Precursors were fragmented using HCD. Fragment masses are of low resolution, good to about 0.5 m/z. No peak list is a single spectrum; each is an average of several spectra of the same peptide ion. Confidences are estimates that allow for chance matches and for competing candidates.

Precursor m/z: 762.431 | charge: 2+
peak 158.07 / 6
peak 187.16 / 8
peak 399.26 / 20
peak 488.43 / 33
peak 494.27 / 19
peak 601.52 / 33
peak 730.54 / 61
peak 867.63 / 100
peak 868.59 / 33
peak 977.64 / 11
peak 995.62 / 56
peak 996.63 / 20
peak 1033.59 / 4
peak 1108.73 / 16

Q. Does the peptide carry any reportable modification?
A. No, none to report.

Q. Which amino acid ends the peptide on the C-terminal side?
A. R (arginine).

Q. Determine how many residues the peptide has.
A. Residues: 13.

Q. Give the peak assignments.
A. 867.63 = y7; 730.54 = y6; 995.62 = y8; 868.59 = y7 iso1; 601.52 = y5; 488.43 = y4; 399.26 = b4-NH3; 996.63 = y8 iso1; 1108.73 = y9; 977.64 = y8-H2O; 158.07 = y1-NH3

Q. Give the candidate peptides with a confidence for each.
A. QLSSLQHEITVLR
How sure: very high

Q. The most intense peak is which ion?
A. Assignment for m/z 867.63: y7, i.e. the last 7 residues (HEITVLR), charge 1+.

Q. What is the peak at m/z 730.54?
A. The m/z 730.54 peak is y6, meaning the last 6 residues (EITVLR), charge 1+.